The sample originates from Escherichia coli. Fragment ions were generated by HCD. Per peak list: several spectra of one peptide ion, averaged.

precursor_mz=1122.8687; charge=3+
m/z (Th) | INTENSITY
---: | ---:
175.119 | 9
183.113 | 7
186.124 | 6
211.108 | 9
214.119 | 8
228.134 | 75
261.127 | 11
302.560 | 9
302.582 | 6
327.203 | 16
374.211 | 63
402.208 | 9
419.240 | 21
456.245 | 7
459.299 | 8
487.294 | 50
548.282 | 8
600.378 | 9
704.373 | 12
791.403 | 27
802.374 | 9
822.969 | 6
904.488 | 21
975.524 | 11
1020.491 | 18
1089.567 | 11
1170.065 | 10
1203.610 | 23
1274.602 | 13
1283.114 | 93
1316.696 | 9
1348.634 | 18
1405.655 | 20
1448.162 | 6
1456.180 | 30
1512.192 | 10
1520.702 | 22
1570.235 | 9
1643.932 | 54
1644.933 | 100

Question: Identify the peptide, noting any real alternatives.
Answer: LNVETNMPEALDRC(+57.02)EFMINNALSGVEPFR
Confidence: secure, 99%
Next best: none

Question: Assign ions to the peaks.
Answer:
* 175.119 = y1+
* 186.124 = int NV-CO
* 211.108 = b2-NH3+
* 214.119 = int NV
* 228.134 = b2+
* 327.203 = b3+
* 419.240 = y3+
* 456.245 = b4+
* 548.282 = y4+
* 704.373 = y6+
* 791.403 = y7+
* 802.374 = b7+
* 904.488 = y8+
* 975.524 = y9+
* 1020.491 = y17++
* 1089.567 = y10+
* 1170.065 = y20++
* 1203.610 = y11+
* 1274.602 = y22-NH3++
* 1283.114 = y22++
* 1316.696 = y12+
* 1348.634 = y23++
* 1405.655 = y24++
* 1456.180 = y25++
* 1512.192 = y26-NH3++
* 1520.702 = y26++
* 1570.235 = y27++